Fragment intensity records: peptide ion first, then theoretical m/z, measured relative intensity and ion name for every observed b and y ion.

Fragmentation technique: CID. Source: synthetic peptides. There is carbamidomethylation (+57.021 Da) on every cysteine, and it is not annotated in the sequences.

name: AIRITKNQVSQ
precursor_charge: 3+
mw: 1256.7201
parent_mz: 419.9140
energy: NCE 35
msms:
  - {mass: 147.0764, RelativeIntensity: 20, assignment: "y1"}
  - {mass: 234.1084, RelativeIntensity: 37, assignment: "y2"}
  - {mass: 278.1843, RelativeIntensity: 2, assignment: "b5^2"}
  - {mass: 333.1768, RelativeIntensity: 6, assignment: "y3"}
  - {mass: 341.2296, RelativeIntensity: 6, assignment: "b3"}
  - {mass: 342.2318, RelativeIntensity: 10, assignment: "b6^2"}
  - {mass: 399.2532, RelativeIntensity: 5, assignment: "b7^2"}
  - {mass: 402.7141, RelativeIntensity: 10, assignment: "y7^2"}
  - {mass: 454.3136, RelativeIntensity: 13, assignment: "b4"}
  - {mass: 463.2825, RelativeIntensity: 12, assignment: "b8^2"}
  - {mass: 512.8167, RelativeIntensity: 94, assignment: "b9^2"}
  - {mass: 555.3613, RelativeIntensity: 11, assignment: "b5"}
  - {mass: 556.3328, RelativeIntensity: 100, assignment: "b10^2"}
  - {mass: 575.2784, RelativeIntensity: 3, assignment: "y5"}
  - {mass: 703.3734, RelativeIntensity: 2, assignment: "y6"}
  - {mass: 804.4210, RelativeIntensity: 1, assignment: "y7"}

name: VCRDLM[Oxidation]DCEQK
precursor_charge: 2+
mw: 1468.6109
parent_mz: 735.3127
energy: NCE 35
msms:
  - {mass: 275.1714, RelativeIntensity: 12, assignment: "y2"}
  - {mass: 531.2344, RelativeIntensity: 25, assignment: "b4"}
  - {mass: 564.2446, RelativeIntensity: 100, assignment: "y4"}
  - {mass: 598.2307, RelativeIntensity: 6, assignment: "b9^2"}
  - {mass: 644.3185, RelativeIntensity: 12, assignment: "b5"}
  - {mass: 662.2599, RelativeIntensity: 12, assignment: "b10^2"}
  - {mass: 679.2715, RelativeIntensity: 19, assignment: "y5"}
  - {mass: 685.7785, RelativeIntensity: 12, assignment: "y10^2"}
  - {mass: 791.3539, RelativeIntensity: 19, assignment: "b6"}
  - {mass: 906.3808, RelativeIntensity: 81, assignment: "b7"}
  - {mass: 939.3911, RelativeIntensity: 19, assignment: "y7"}
  - {mass: 1066.4115, RelativeIntensity: 6, assignment: "b8"}
  - {mass: 1195.4541, RelativeIntensity: 44, assignment: "b9"}
  - {mass: 1323.5126, RelativeIntensity: 19, assignment: "b10"}

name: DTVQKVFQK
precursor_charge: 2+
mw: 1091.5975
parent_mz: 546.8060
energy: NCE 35
msms:
  - {mass: 217.0819, RelativeIntensity: 9, assignment: "b2"}
  - {mass: 275.1714, RelativeIntensity: 5, assignment: "y2"}
  - {mass: 316.1503, RelativeIntensity: 5, assignment: "b3"}
  - {mass: 389.2345, RelativeIntensity: 7, assignment: "y6^2"}
  - {mass: 422.2398, RelativeIntensity: 33, assignment: "y3"}
  - {mass: 438.7687, RelativeIntensity: 55, assignment: "y7^2"}
  - {mass: 444.2089, RelativeIntensity: 7, assignment: "b4"}
  - {mass: 489.2926, RelativeIntensity: 100, assignment: "y8^2"}
  - {mass: 521.3082, RelativeIntensity: 33, assignment: "y4"}
  - {mass: 572.3038, RelativeIntensity: 7, assignment: "b5"}
  - {mass: 649.4032, RelativeIntensity: 41, assignment: "y5"}
  - {mass: 671.3723, RelativeIntensity: 22, assignment: "b6"}
  - {mass: 777.4617, RelativeIntensity: 40, assignment: "y6"}
  - {mass: 818.4407, RelativeIntensity: 14, assignment: "b7"}
  - {mass: 876.5302, RelativeIntensity: 12, assignment: "y7"}
  - {mass: 946.4993, RelativeIntensity: 50, assignment: "b8"}

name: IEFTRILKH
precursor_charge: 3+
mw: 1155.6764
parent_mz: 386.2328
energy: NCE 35
msms:
  - {mass: 156.0768, RelativeIntensity: 16, assignment: "y1"}
  - {mass: 199.1315, RelativeIntensity: 2, assignment: "y3^2"}
  - {mass: 243.1339, RelativeIntensity: 21, assignment: "b2"}
  - {mass: 255.6736, RelativeIntensity: 1, assignment: "y4^2"}
  - {mass: 284.1717, RelativeIntensity: 1, assignment: "y2"}
  - {mass: 324.1792, RelativeIntensity: 2, assignment: "b5^2"}
  - {mass: 333.7241, RelativeIntensity: 2, assignment: "y5^2"}
  - {mass: 437.2633, RelativeIntensity: 2, assignment: "b7^2"}
  - {mass: 457.7822, RelativeIntensity: 100, assignment: "y7^2"}
  - {mass: 501.3108, RelativeIntensity: 4, assignment: "b8^2"}
  - {mass: 510.3398, RelativeIntensity: 6, assignment: "y4"}
  - {mass: 522.3035, RelativeIntensity: 42, assignment: "y8^2"}
  - {mass: 760.4352, RelativeIntensity: 9, assignment: "b6"}
  - {mass: 873.5193, RelativeIntensity: 5, assignment: "b7"}

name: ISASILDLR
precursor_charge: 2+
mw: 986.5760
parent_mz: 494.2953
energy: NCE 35
msms:
  - {mass: 175.1190, RelativeIntensity: 4, assignment: "y1"}
  - {mass: 201.1234, RelativeIntensity: 24, assignment: "b2"}
  - {mass: 258.6606, RelativeIntensity: 2, assignment: "y4^2"}
  - {mass: 272.1605, RelativeIntensity: 4, assignment: "b3"}
  - {mass: 288.2030, RelativeIntensity: 43, assignment: "y2"}
  - {mass: 315.2027, RelativeIntensity: 2, assignment: "y5^2"}
  - {mass: 359.1925, RelativeIntensity: 15, assignment: "b4"}
  - {mass: 394.2372, RelativeIntensity: 8, assignment: "y7^2"}
  - {mass: 403.2299, RelativeIntensity: 37, assignment: "y3"}
  - {mass: 437.7533, RelativeIntensity: 7, assignment: "y8^2"}
  - {mass: 472.2766, RelativeIntensity: 43, assignment: "b5"}
  - {mass: 516.3140, RelativeIntensity: 100, assignment: "y4"}
  - {mass: 585.3607, RelativeIntensity: 12, assignment: "b6"}
  - {mass: 629.3981, RelativeIntensity: 30, assignment: "y5"}
  - {mass: 700.3876, RelativeIntensity: 21, assignment: "b7"}
  - {mass: 716.4301, RelativeIntensity: 46, assignment: "y6"}
  - {mass: 787.4672, RelativeIntensity: 96, assignment: "y7"}
  - {mass: 813.4716, RelativeIntensity: 3, assignment: "b8"}
  - {mass: 874.4993, RelativeIntensity: 31, assignment: "y8"}

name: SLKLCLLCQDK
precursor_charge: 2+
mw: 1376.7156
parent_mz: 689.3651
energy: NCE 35
msms:
  - {mass: 262.1397, RelativeIntensity: 2, assignment: "y2"}
  - {mass: 329.2183, RelativeIntensity: 4, assignment: "b3"}
  - {mass: 390.1983, RelativeIntensity: 3, assignment: "y3"}
  - {mass: 414.7542, RelativeIntensity: 2, assignment: "b7^2"}
  - {mass: 442.3024, RelativeIntensity: 26, assignment: "b4"}
  - {mass: 550.2290, RelativeIntensity: 35, assignment: "y4"}
  - {mass: 589.3070, RelativeIntensity: 100, assignment: "y9^2"}
  - {mass: 602.3331, RelativeIntensity: 9, assignment: "b5"}
  - {mass: 645.8491, RelativeIntensity: 6, assignment: "y10^2"}
  - {mass: 663.3130, RelativeIntensity: 25, assignment: "y5"}
  - {mass: 715.4171, RelativeIntensity: 11, assignment: "b6"}
  - {mass: 776.3971, RelativeIntensity: 20, assignment: "y6"}
  - {mass: 828.5012, RelativeIntensity: 20, assignment: "b7"}
  - {mass: 936.4277, RelativeIntensity: 75, assignment: "y7"}
  - {mass: 988.5318, RelativeIntensity: 7, assignment: "b8"}
  - {mass: 1049.5118, RelativeIntensity: 67, assignment: "y8"}
  - {mass: 1116.5905, RelativeIntensity: 5, assignment: "b9"}
  - {mass: 1177.6068, RelativeIntensity: 8, assignment: "y9"}
  - {mass: 1231.6173, RelativeIntensity: 16, assignment: "b10"}

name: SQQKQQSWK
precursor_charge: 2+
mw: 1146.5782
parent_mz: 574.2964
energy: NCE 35
msms:
  - {mass: 216.0979, RelativeIntensity: 34, assignment: "b2"}
  - {mass: 274.6450, RelativeIntensity: 3, assignment: "y4^2"}
  - {mass: 333.1921, RelativeIntensity: 26, assignment: "y2"}
  - {mass: 338.6743, RelativeIntensity: 1, assignment: "y5^2"}
  - {mass: 344.1565, RelativeIntensity: 19, assignment: "b3"}
  - {mass: 402.7218, RelativeIntensity: 7, assignment: "y6^2"}
  - {mass: 408.2039, RelativeIntensity: 2, assignment: "b7^2"}
  - {mass: 420.2242, RelativeIntensity: 45, assignment: "y3"}
  - {mass: 466.7511, RelativeIntensity: 16, assignment: "y7^2"}
  - {mass: 472.2514, RelativeIntensity: 11, assignment: "b4"}
  - {mass: 501.2436, RelativeIntensity: 5, assignment: "b8^2"}
  - {mass: 530.7803, RelativeIntensity: 21, assignment: "y8^2"}
  - {mass: 548.2827, RelativeIntensity: 100, assignment: "y4"}
  - {mass: 600.3100, RelativeIntensity: 19, assignment: "b5"}
  - {mass: 676.3413, RelativeIntensity: 66, assignment: "y5"}
  - {mass: 728.3686, RelativeIntensity: 22, assignment: "b6"}
  - {mass: 804.4363, RelativeIntensity: 70, assignment: "y6"}
  - {mass: 815.4006, RelativeIntensity: 20, assignment: "b7"}
  - {mass: 932.4948, RelativeIntensity: 67, assignment: "y7"}
  - {mass: 1001.4799, RelativeIntensity: 23, assignment: "b8"}

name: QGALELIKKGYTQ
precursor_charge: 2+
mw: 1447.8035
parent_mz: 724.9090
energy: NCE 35
msms:
  - {mass: 248.1241, RelativeIntensity: 20, assignment: "y2"}
  - {mass: 257.1244, RelativeIntensity: 12, assignment: "b3"}
  - {mass: 370.2085, RelativeIntensity: 7, assignment: "b4"}
  - {mass: 411.1874, RelativeIntensity: 4, assignment: "y3"}
  - {mass: 427.2607, RelativeIntensity: 4, assignment: "b8^2"}
  - {mass: 468.2089, RelativeIntensity: 7, assignment: "y4"}
  - {mass: 475.7871, RelativeIntensity: 5, assignment: "y8^2"}
  - {mass: 499.2511, RelativeIntensity: 14, assignment: "b5"}
  - {mass: 540.3084, RelativeIntensity: 12, assignment: "y9^2"}
  - {mass: 596.3038, RelativeIntensity: 100, assignment: "y5"}
  - {mass: 601.3506, RelativeIntensity: 9, assignment: "b11^2"}
  - {mass: 612.3351, RelativeIntensity: 16, assignment: "b6"}
  - {mass: 632.3690, RelativeIntensity: 32, assignment: "y11^2"}
  - {mass: 651.8745, RelativeIntensity: 93, assignment: "b12^2"}
  - {mass: 660.8797, RelativeIntensity: 21, assignment: "y12^2"}
  - {mass: 837.4828, RelativeIntensity: 68, assignment: "y7"}
  - {mass: 853.5142, RelativeIntensity: 5, assignment: "b8"}
  - {mass: 950.5670, RelativeIntensity: 70, assignment: "y8"}
  - {mass: 981.6091, RelativeIntensity: 11, assignment: "b9"}
  - {mass: 1038.6306, RelativeIntensity: 5, assignment: "b10"}
  - {mass: 1079.6095, RelativeIntensity: 34, assignment: "y9"}
  - {mass: 1192.6936, RelativeIntensity: 14, assignment: "y10"}
  - {mass: 1201.6940, RelativeIntensity: 18, assignment: "b11"}
  - {mass: 1302.7416, RelativeIntensity: 21, assignment: "b12"}

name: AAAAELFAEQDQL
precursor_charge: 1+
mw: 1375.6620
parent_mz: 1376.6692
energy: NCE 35
msms:
  - {mass: 527.2824, RelativeIntensity: 7, assignment: "b6"}
  - {mass: 632.2886, RelativeIntensity: 6, assignment: "y5"}
  - {mass: 674.3508, RelativeIntensity: 33, assignment: "b7"}
  - {mass: 703.3257, RelativeIntensity: 9, assignment: "y6"}
  - {mass: 745.3879, RelativeIntensity: 34, assignment: "b8"}
  - {mass: 850.3941, RelativeIntensity: 18, assignment: "y7"}
  - {mass: 874.4305, RelativeIntensity: 68, assignment: "b9"}
  - {mass: 963.4782, RelativeIntensity: 13, assignment: "y8"}
  - {mass: 1002.4891, RelativeIntensity: 41, assignment: "b10"}
  - {mass: 1092.5208, RelativeIntensity: 6, assignment: "y9"}
  - {mass: 1117.5160, RelativeIntensity: 64, assignment: "b11"}
  - {mass: 1163.5579, RelativeIntensity: 9, assignment: "y10"}
  - {mass: 1234.5950, RelativeIntensity: 11, assignment: "y11"}
  - {mass: 1245.5746, RelativeIntensity: 100, assignment: "b12"}

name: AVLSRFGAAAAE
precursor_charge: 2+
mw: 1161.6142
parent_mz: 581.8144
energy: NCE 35
msms:
  - {mass: 171.1128, RelativeIntensity: 2, assignment: "b2"}
  - {mass: 219.0975, RelativeIntensity: 30, assignment: "y2"}
  - {mass: 284.1969, RelativeIntensity: 6, assignment: "b3"}
  - {mass: 290.1347, RelativeIntensity: 12, assignment: "y3"}
  - {mass: 337.7029, RelativeIntensity: 1, assignment: "b6^2"}
  - {mass: 361.1718, RelativeIntensity: 14, assignment: "y4"}
  - {mass: 366.2136, RelativeIntensity: 1, assignment: "b7^2"}
  - {mass: 371.2289, RelativeIntensity: 3, assignment: "b4"}
  - {mass: 396.7036, RelativeIntensity: 4, assignment: "y8^2"}
  - {mass: 401.7321, RelativeIntensity: 2, assignment: "b8^2"}
  - {mass: 432.2089, RelativeIntensity: 8, assignment: "y5"}
  - {mass: 437.2507, RelativeIntensity: 12, assignment: "b9^2"}
  - {mass: 440.2196, RelativeIntensity: 5, assignment: "y9^2"}
  - {mass: 472.7693, RelativeIntensity: 88, assignment: "b10^2"}
  - {mass: 489.2303, RelativeIntensity: 17, assignment: "y6"}
  - {mass: 496.7616, RelativeIntensity: 43, assignment: "y10^2"}
  - {mass: 508.2878, RelativeIntensity: 100, assignment: "b11^2"}
  - {mass: 527.3300, RelativeIntensity: 23, assignment: "b5"}
  - {mass: 546.2958, RelativeIntensity: 17, assignment: "y11^2"}
  - {mass: 636.2988, RelativeIntensity: 19, assignment: "y7"}
  - {mass: 674.3984, RelativeIntensity: 16, assignment: "b6"}
  - {mass: 731.4199, RelativeIntensity: 18, assignment: "b7"}
  - {mass: 792.3999, RelativeIntensity: 7, assignment: "y8"}
  - {mass: 802.4570, RelativeIntensity: 35, assignment: "b8"}
  - {mass: 873.4941, RelativeIntensity: 49, assignment: "b9"}
  - {mass: 879.4319, RelativeIntensity: 17, assignment: "y9"}
  - {mass: 944.5312, RelativeIntensity: 81, assignment: "b10"}
  - {mass: 992.5160, RelativeIntensity: 16, assignment: "y10"}
  - {mass: 1015.5684, RelativeIntensity: 24, assignment: "b11"}

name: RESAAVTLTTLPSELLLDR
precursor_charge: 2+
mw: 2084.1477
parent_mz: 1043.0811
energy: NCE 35
msms:
  - {mass: 403.2299, RelativeIntensity: 1, assignment: "y3"}
  - {mass: 444.2201, RelativeIntensity: 1, assignment: "b4"}
  - {mass: 515.2573, RelativeIntensity: 4, assignment: "b5"}
  - {mass: 516.3140, RelativeIntensity: 2, assignment: "y4"}
  - {mass: 572.3220, RelativeIntensity: 1, assignment: "b11^2"}
  - {mass: 614.3256, RelativeIntensity: 6, assignment: "b6"}
  - {mass: 629.3981, RelativeIntensity: 23, assignment: "y5"}
  - {mass: 664.3644, RelativeIntensity: 1, assignment: "b13^2"}
  - {mass: 685.8981, RelativeIntensity: 2, assignment: "y12^2"}
  - {mass: 715.3734, RelativeIntensity: 7, assignment: "b7"}
  - {mass: 728.8857, RelativeIntensity: 2, assignment: "b14^2"}
  - {mass: 736.4219, RelativeIntensity: 2, assignment: "y13^2"}
  - {mass: 758.4407, RelativeIntensity: 3, assignment: "y6"}
  - {mass: 785.9562, RelativeIntensity: 3, assignment: "y14^2"}
  - {mass: 821.4747, RelativeIntensity: 1, assignment: "y15^2"}
  - {mass: 828.4574, RelativeIntensity: 11, assignment: "b8"}
  - {mass: 841.9698, RelativeIntensity: 3, assignment: "b16^2"}
  - {mass: 845.4727, RelativeIntensity: 4, assignment: "y7"}
  - {mass: 898.5118, RelativeIntensity: 4, assignment: "b17^2"}
  - {mass: 900.5093, RelativeIntensity: 5, assignment: "y17^2"}
  - {mass: 929.5051, RelativeIntensity: 10, assignment: "b9"}
  - {mass: 942.5255, RelativeIntensity: 37, assignment: "y8"}
  - {mass: 956.0253, RelativeIntensity: 7, assignment: "b18^2"}
  - {mass: 965.0306, RelativeIntensity: 3, assignment: "y18^2"}
  - {mass: 1030.5527, RelativeIntensity: 13, assignment: "b10"}
  - {mass: 1055.6095, RelativeIntensity: 10, assignment: "y9"}
  - {mass: 1143.6368, RelativeIntensity: 50, assignment: "b11"}
  - {mass: 1156.6572, RelativeIntensity: 12, assignment: "y10"}
  - {mass: 1240.6896, RelativeIntensity: 4, assignment: "b12"}
  - {mass: 1257.7048, RelativeIntensity: 17, assignment: "y11"}
  - {mass: 1327.7216, RelativeIntensity: 4, assignment: "b13"}
  - {mass: 1370.7889, RelativeIntensity: 14, assignment: "y12"}
  - {mass: 1456.7642, RelativeIntensity: 30, assignment: "b14"}
  - {mass: 1471.8367, RelativeIntensity: 19, assignment: "y13"}
  - {mass: 1569.8483, RelativeIntensity: 9, assignment: "b15"}
  - {mass: 1570.9050, RelativeIntensity: 7, assignment: "y14"}
  - {mass: 1641.9421, RelativeIntensity: 6, assignment: "y15"}
  - {mass: 1682.9324, RelativeIntensity: 7, assignment: "b16"}
  - {mass: 1712.9792, RelativeIntensity: 4, assignment: "y16"}
  - {mass: 1796.0164, RelativeIntensity: 5, assignment: "b17"}
  - {mass: 1800.0114, RelativeIntensity: 10, assignment: "y17"}
  - {mass: 1911.0433, RelativeIntensity: 100, assignment: "b18"}
  - {mass: 1929.0540, RelativeIntensity: 13, assignment: "y18"}

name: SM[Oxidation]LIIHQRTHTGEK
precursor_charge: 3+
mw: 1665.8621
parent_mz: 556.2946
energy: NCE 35
msms:
  - {mass: 217.6159, RelativeIntensity: 1, assignment: "y4^2"}
  - {mass: 235.0747, RelativeIntensity: 10, assignment: "b2"}
  - {mass: 348.1588, RelativeIntensity: 9, assignment: "b3"}
  - {mass: 414.7198, RelativeIntensity: 2, assignment: "y7^2"}
  - {mass: 434.2245, RelativeIntensity: 3, assignment: "y4"}
  - {mass: 461.2428, RelativeIntensity: 4, assignment: "b4"}
  - {mass: 478.7491, RelativeIntensity: 9, assignment: "y8^2"}
  - {mass: 498.2764, RelativeIntensity: 2, assignment: "b8^2"}
  - {mass: 547.2785, RelativeIntensity: 17, assignment: "y9^2"}
  - {mass: 548.8002, RelativeIntensity: 2, assignment: "b9^2"}
  - {mass: 574.3269, RelativeIntensity: 2, assignment: "b5"}
  - {mass: 603.8206, RelativeIntensity: 19, assignment: "y10^2"}
  - {mass: 660.3625, RelativeIntensity: 39, assignment: "y11^2"}
  - {mass: 667.8535, RelativeIntensity: 1, assignment: "b11^2"}
  - {mass: 672.3311, RelativeIntensity: 2, assignment: "y6"}
  - {mass: 696.3643, RelativeIntensity: 2, assignment: "b12^2"}
  - {mass: 711.3858, RelativeIntensity: 3, assignment: "b6"}
  - {mass: 716.9046, RelativeIntensity: 100, assignment: "y12^2"}
  - {mass: 760.8856, RelativeIntensity: 16, assignment: "b13^2"}

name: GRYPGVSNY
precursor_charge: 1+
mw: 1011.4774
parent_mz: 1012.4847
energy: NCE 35
msms:
  - {mass: 377.1932, RelativeIntensity: 17, assignment: "b3"}
  - {mass: 474.2459, RelativeIntensity: 3, assignment: "b4"}
  - {mass: 482.2245, RelativeIntensity: 2, assignment: "y4"}
  - {mass: 531.2674, RelativeIntensity: 4, assignment: "b5"}
  - {mass: 539.2460, RelativeIntensity: 3, assignment: "y5"}
  - {mass: 630.3358, RelativeIntensity: 6, assignment: "b6"}
  - {mass: 636.2988, RelativeIntensity: 100, assignment: "y6"}
  - {mass: 717.3679, RelativeIntensity: 13, assignment: "b7"}
  - {mass: 799.3621, RelativeIntensity: 66, assignment: "y7"}
  - {mass: 831.4108, RelativeIntensity: 87, assignment: "b8"}
  - {mass: 955.4632, RelativeIntensity: 5, assignment: "y8"}

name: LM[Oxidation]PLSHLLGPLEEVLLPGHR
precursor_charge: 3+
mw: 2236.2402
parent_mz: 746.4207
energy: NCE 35
msms:
  - {mass: 261.1267, RelativeIntensity: 5, assignment: "b2"}
  - {mass: 358.1795, RelativeIntensity: 2, assignment: "b3"}
  - {mass: 369.1993, RelativeIntensity: 2, assignment: "y3"}
  - {mass: 460.7693, RelativeIntensity: 2, assignment: "y8^2"}
  - {mass: 461.2650, RelativeIntensity: 2, assignment: "b8^2"}
  - {mass: 466.2521, RelativeIntensity: 42, assignment: "y4"}
  - {mass: 471.2636, RelativeIntensity: 2, assignment: "b4"}
  - {mass: 489.7757, RelativeIntensity: 1, assignment: "b9^2"}
  - {mass: 538.3021, RelativeIntensity: 1, assignment: "b10^2"}
  - {mass: 579.3362, RelativeIntensity: 18, assignment: "y5"}
  - {mass: 581.8326, RelativeIntensity: 2, assignment: "y10^2"}
  - {mass: 594.8441, RelativeIntensity: 4, assignment: "b11^2"}
  - {mass: 630.3589, RelativeIntensity: 4, assignment: "y11^2"}
  - {mass: 658.8697, RelativeIntensity: 4, assignment: "y12^2"}
  - {mass: 659.3654, RelativeIntensity: 29, assignment: "b12^2"}
  - {mass: 692.4202, RelativeIntensity: 23, assignment: "y6"}
  - {mass: 695.3545, RelativeIntensity: 2, assignment: "b6"}
  - {mass: 715.4117, RelativeIntensity: 8, assignment: "y13^2"}
  - {mass: 723.8867, RelativeIntensity: 9, assignment: "b13^2"}
  - {mass: 771.9537, RelativeIntensity: 1, assignment: "y14^2"}
  - {mass: 773.4209, RelativeIntensity: 18, assignment: "b14^2"}
  - {mass: 791.4886, RelativeIntensity: 6, assignment: "y7"}
  - {mass: 808.4386, RelativeIntensity: 3, assignment: "b7"}
  - {mass: 829.9630, RelativeIntensity: 21, assignment: "b15^2"}
  - {mass: 840.4832, RelativeIntensity: 5, assignment: "y15^2"}
  - {mass: 883.9992, RelativeIntensity: 6, assignment: "y16^2"}
  - {mass: 886.5049, RelativeIntensity: 5, assignment: "b16^2"}
  - {mass: 920.5312, RelativeIntensity: 6, assignment: "y8"}
  - {mass: 921.5226, RelativeIntensity: 9, assignment: "b8"}
  - {mass: 935.0314, RelativeIntensity: 2, assignment: "b17^2"}
  - {mass: 940.5413, RelativeIntensity: 3, assignment: "y17^2"}
  - {mass: 963.5421, RelativeIntensity: 2, assignment: "b18^2"}
  - {mass: 978.5441, RelativeIntensity: 3, assignment: "b9"}
  - {mass: 989.0676, RelativeIntensity: 100, assignment: "y18^2"}
  - {mass: 1032.0715, RelativeIntensity: 2, assignment: "b19^2"}
  - {mass: 1049.5739, RelativeIntensity: 4, assignment: "y9"}
  - {mass: 1062.5853, RelativeIntensity: 2, assignment: "y19^2"}
  - {mass: 1075.5969, RelativeIntensity: 1, assignment: "b10"}
  - {mass: 1188.6809, RelativeIntensity: 2, assignment: "b11"}
  - {mass: 1259.7107, RelativeIntensity: 1, assignment: "y11"}
  - {mass: 1316.7321, RelativeIntensity: 2, assignment: "y12"}
  - {mass: 1317.7235, RelativeIntensity: 5, assignment: "b12"}